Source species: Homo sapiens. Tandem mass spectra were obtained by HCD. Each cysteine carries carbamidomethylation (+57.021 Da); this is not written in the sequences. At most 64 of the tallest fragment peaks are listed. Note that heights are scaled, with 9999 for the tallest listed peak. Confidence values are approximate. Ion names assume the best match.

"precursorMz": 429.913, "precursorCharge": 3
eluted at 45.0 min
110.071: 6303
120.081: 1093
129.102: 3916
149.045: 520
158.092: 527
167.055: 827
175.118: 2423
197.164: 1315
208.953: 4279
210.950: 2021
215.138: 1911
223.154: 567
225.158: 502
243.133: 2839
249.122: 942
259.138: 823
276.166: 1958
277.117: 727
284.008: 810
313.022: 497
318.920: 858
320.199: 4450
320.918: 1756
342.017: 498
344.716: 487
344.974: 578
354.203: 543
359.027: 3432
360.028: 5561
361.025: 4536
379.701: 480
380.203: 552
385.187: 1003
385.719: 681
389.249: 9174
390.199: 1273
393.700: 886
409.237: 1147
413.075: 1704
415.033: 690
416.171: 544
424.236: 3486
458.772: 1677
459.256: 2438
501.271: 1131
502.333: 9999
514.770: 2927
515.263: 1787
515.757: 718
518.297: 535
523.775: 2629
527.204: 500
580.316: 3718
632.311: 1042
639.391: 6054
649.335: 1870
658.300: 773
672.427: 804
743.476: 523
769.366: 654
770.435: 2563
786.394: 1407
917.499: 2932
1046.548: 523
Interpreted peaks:
| m/z | ion |
|---|---|
| 175.118 | y1 |
| 276.166 | y2 |
| 389.249 | y3 |
| 502.333 | y4 |
| 639.391 | y5 |
| 320.199 | y5++ |
| 770.435 | y6 |
| 385.719 | y6++ |
| 917.499 | y7 |
| 459.256 | y7++ |
| 1046.548 | y8 |
| 523.775 | y8++ |
| 580.316 | y9++ |
| 518.297 | b4 |
| 649.335 | b5 |
| 786.394 | b6 |
| 393.700 | b6++ |
| 158.092 | y1-NH3 |
| 259.138 | y2-NH3 |
| 514.770 | y8-H2O++ |
| 515.263 | y8-NH3++ |
| 225.158 | b2-NH3 |
| 354.203 | b3-NH3 |
| 501.271 | b4-NH3 |
| 632.311 | b5-NH3 |
| 769.366 | b6-NH3 |
| 385.187 | b6-NH3++ |
| 424.236 | p-NH3+++ |
| 215.138 | internal LT |
| 243.133 | internal LE |
| 249.122 | internal EF-CO |
| 277.117 | internal EF |
| 390.199 | internal LEF |
| 416.171 | internal FMH |
| 110.071 | immonium H |
| 120.081 | immonium F |
Proposed peptides:
- KLEFMHILTR: 99%
Mods: none
Calculated monoisotopic mass: 1286.7169 Da
Bond coverage: 9 of 9
Protein: Caspase-3 (CASP3, P42574)
Residues: 229-238
Species: Homo sapiens